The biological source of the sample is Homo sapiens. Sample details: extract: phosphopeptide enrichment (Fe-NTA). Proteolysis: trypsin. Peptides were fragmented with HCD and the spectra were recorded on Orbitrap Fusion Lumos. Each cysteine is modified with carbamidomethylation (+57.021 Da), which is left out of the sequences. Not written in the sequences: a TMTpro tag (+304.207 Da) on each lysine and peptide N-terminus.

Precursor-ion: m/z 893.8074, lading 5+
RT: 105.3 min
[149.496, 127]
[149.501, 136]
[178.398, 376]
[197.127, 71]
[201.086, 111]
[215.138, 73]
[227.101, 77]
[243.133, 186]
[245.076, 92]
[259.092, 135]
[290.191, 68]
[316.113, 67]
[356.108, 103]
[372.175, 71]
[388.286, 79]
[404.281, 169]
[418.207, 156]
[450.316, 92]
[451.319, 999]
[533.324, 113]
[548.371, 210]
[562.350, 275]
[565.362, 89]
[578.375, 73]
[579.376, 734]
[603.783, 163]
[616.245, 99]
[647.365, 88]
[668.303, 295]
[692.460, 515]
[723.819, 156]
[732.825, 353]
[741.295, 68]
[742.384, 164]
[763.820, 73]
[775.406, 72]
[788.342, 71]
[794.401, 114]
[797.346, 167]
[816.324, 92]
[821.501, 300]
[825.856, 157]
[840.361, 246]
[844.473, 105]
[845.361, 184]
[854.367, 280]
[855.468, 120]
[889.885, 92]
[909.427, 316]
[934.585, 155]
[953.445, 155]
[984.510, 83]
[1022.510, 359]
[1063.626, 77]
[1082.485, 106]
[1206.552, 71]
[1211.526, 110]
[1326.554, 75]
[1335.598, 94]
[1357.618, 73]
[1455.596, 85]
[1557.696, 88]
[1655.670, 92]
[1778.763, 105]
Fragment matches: y1 = 451.319, y2 = 579.376, y2²⁺ = 290.191, y3 = 692.460, y4 = 821.501, y5 = 934.585, y6 = 1063.626, b1 = 404.281, b2 = 533.324, b3 = 647.365, b4 = 794.401, b5 = 909.427, b6 = 1022.510, y2-NH3 = 562.350, b8-H3PO4 = 1206.552, b9-H3PO4 = 1335.598, int(EA) = 201.086, int(LE-CO) = 215.138, int(LE) = 243.133, int(DE) = 245.076, int(EE) = 259.092, int(EEG) = 316.113, int(LEE) = 372.175
Best match: VENM[Oxidation]DIS[Phospho]DEEEGGAPPPGS[Phospho]PQVLEEDEAELELQK
How sure: 0.90
Close rivals: none
Modified residues: oxidation on M4, phosphorylation on S7 and phosphorylation on S19; Molecular formula: C170[13C]14H294N40[15N]4O77P2S; Theoretical neutral mass: 4463.9989 Da; Error: +0.4 ppm; Bond coverage: 12 of 33; Measured neutral mass: 4464.001 Da; Stretches of unproven order: S7-A28